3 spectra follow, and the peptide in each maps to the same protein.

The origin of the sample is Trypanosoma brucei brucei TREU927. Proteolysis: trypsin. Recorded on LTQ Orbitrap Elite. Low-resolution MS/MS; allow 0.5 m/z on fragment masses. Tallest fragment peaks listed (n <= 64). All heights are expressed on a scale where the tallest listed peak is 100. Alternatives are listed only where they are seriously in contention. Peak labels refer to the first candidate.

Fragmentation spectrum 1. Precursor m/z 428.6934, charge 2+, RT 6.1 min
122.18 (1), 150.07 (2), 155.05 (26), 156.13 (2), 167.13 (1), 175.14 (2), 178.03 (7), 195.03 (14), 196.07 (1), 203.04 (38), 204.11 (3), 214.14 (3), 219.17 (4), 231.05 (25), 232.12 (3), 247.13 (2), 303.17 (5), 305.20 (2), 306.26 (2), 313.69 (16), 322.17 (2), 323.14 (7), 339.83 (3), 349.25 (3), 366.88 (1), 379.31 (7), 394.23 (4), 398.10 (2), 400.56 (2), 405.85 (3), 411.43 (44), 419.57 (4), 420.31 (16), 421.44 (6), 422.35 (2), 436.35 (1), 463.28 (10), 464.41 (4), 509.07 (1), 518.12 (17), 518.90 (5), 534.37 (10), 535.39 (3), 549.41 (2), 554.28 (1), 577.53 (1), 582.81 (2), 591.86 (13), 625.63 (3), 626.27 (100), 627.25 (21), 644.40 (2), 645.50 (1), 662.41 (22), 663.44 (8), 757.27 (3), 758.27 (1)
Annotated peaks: {"203.04": "a_2", "231.05": "b_2", "303.17": "y_3", "313.69": "y_5^2", "379.31": "y_6^2", "394.23": "b_3", "463.28": "y_4", "464.41": "y_4+i", "626.27": "y_5", "627.25": "y_5+i", "757.27": "y_6", "758.27": "y_6+i"}
Suggested sequence: VMYC(cam)AGR (99%)

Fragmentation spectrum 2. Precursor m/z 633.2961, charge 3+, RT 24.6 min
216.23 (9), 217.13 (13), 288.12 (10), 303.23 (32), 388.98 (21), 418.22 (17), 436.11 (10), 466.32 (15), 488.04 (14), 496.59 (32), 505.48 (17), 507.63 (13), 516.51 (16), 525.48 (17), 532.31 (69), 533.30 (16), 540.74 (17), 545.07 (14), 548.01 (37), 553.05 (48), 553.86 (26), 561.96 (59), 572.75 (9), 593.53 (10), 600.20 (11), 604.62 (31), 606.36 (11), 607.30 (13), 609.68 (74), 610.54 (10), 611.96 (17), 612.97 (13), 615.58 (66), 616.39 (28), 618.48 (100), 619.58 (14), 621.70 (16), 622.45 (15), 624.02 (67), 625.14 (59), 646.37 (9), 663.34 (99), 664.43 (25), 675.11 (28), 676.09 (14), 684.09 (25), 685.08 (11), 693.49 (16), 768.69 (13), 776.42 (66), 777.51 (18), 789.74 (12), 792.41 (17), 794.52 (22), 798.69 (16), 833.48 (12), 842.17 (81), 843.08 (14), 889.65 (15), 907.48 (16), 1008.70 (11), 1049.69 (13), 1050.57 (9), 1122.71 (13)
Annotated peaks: {"216.23": "b_2", "303.23": "y_2", "388.98": "y_6^2", "418.22": "y_3", "505.48": "b_8^2", "525.48": "y_8^2", "532.31": "y_4", "533.30": "y_4+i", "553.05": "b_9-18^2", "561.96": "b_9^2 or y_13^3", "606.36": "a_5", "618.48": "b_10^2", "646.37": "y_5-17", "663.34": "y_5", "664.43": "y_5+i", "684.09": "b_11^2", "768.69": "y_12^2", "776.42": "y_6", "777.51": "y_6+i", "798.69": "b_13^2", "842.17": "y_13^2", "889.65": "y_7", "1049.69": "y_8", "1050.57": "y_8+i", "1122.71": "b_9"}
Suggested sequence: TNFDRNTC(cam)ILMNDQR (90%)

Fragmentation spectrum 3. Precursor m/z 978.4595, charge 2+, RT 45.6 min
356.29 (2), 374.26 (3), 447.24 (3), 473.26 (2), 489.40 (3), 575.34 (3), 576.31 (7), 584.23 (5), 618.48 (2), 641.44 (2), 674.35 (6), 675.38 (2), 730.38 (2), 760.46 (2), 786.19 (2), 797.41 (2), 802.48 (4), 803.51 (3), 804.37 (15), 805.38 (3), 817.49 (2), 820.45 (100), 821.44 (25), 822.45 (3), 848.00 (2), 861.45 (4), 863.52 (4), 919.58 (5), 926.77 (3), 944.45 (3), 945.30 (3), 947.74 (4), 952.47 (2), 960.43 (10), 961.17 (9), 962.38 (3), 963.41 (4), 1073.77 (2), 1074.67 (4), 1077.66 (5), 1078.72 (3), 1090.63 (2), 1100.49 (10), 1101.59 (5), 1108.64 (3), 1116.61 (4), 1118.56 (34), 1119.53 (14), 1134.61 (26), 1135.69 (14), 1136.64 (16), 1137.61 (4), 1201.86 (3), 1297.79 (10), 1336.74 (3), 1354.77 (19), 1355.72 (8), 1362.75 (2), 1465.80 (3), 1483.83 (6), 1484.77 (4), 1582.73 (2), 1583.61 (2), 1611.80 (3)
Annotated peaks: {"356.29": "y_3-18", "473.26": "b_5", "489.40": "y_4", "576.31": "y_5", "641.44": "b_7-18", "802.48": "y_7-18", "804.37": "b_8-18", "820.45": "y_7", "821.44": "y_7+i", "822.45": "b_8", "861.45": "b_9-18", "919.58": "y_8", "952.47": "a_10", "1077.66": "y_10", "1078.72": "y_10+i", "1108.64": "a_12", "1116.61": "y_11-18", "1118.56": "b_12-18", "1119.53": "b_12-18+i", "1134.61": "y_11", "1135.69": "y_11+i", "1136.64": "b_12", "1137.61": "b_12+i", "1297.79": "y_12", "1336.74": "y_13-18", "1354.77": "y_13", "1355.72": "y_13+i", "1362.75": "b_14-18", "1465.80": "y_14-18", "1483.83": "y_14", "1484.77": "y_14+i", "1582.73": "b_16", "1583.61": "b_16+i", "1611.80": "y_16"}
Suggested sequence: WGTGAEGYGTGVPFSDQVK (99%)

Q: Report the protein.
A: 50S ribosomal protein L14, putative (Tb04.5E12.640, Q580C1).

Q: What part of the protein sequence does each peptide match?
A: WGTGAEGYGTGVPFSDQVK (48-66), TNFDRNTCILMNDQR (144-158), VMYCAGR (165-171).

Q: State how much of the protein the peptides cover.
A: 41 of 189 amino acid residues (22%).